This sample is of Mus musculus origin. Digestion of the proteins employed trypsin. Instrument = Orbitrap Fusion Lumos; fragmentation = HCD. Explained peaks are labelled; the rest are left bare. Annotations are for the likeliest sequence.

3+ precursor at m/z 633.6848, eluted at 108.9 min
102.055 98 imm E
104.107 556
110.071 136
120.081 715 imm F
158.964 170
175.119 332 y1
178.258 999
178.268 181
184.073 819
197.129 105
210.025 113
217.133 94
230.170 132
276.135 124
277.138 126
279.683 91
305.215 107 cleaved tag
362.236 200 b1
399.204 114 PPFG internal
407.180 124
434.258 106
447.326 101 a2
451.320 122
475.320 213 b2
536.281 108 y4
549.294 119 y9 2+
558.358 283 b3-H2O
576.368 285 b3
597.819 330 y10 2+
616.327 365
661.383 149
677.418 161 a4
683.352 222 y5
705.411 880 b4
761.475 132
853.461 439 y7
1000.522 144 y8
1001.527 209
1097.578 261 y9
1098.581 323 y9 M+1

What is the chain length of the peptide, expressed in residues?
14 residues.

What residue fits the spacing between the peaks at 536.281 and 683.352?
The distance between the peaks is 147.071, which fits the residue mass of phenylalanine (F), 147.068.

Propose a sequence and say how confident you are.
[TMTpro]-GITEPPFGIFVFDR (confidence 99%)

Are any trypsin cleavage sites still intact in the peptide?
None.